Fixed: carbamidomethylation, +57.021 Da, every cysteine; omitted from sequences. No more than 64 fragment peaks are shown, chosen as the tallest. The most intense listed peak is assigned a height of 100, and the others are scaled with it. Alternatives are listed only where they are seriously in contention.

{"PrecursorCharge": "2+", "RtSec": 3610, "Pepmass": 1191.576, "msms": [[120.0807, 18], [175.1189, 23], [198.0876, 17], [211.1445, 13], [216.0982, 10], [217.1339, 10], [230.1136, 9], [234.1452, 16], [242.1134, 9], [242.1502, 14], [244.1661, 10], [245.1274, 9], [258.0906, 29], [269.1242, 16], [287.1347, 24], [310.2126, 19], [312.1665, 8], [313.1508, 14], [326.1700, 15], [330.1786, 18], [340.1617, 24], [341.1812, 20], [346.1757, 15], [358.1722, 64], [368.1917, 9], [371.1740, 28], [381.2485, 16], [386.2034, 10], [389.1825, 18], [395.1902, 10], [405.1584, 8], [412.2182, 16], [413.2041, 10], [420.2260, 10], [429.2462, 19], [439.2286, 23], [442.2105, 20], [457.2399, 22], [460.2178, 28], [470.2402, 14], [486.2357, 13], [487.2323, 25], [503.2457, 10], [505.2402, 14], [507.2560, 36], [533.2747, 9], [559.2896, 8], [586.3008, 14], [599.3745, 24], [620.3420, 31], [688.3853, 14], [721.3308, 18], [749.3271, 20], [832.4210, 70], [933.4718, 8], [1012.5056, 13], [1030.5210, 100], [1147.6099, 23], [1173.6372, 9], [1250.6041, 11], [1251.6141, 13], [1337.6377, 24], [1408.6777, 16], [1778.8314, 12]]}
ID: AGSAAVFPCIASGYPTPDISWSK, almost certain, 99%
PTMs: only the fixed ones; Chemical formula: C108H160N26O33S; Intensity explained: 64%; Bonds covered: 15 of 22; Protein: Basement membrane-specific heparan sulfate proteoglycan core protein (HSPG2, P98160); Taxon: Homo sapiens; Order taken from the database: A1-S3, P8-I10, G13-Y14, P17-D18, S22-K23
Ion assignments:
* 120.08 = imm F
* 198.09 = b(3)-H2O
* 216.10 = b(3)
* 217.13 = internal FP-CO
* 230.11 = internal SAA
* 234.15 = y(2)
* 242.15 = internal AAV
* 245.13 = internal FP
* 258.09 = internal PC
* 269.12 = b(4)-H2O
* 287.13 = b(4)
* 326.17 = internal PDI
* 330.18 = a(5)
* 340.16 = b(5)-H2O
* 358.17 = b(5)
* 371.17 = internal PCI
* 405.16 = internal FPC
* 413.20 = internal PDIS
* 420.23 = y(3)
* 429.25 = a(6)
* 439.23 = b(6)-H2O
* 442.21 = internal PCIA
* 457.24 = b(6)
* 507.26 = y(4)
* 586.30 = b(7)-H2O
* 620.34 = y(5)
* 832.42 = y(7)
* 933.47 = y(8)
* 1012.51 = y(9)-H2O
* 1030.52 = y(9)
* 1250.60 = y(11)
* 1251.61 = y(11) 13C
* 1337.64 = y(12)
* 1408.68 = y(13)
* 1778.83 = y(16)

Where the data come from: The biological source of the sample is Homo sapiens. Acquired with HCD fragmentation.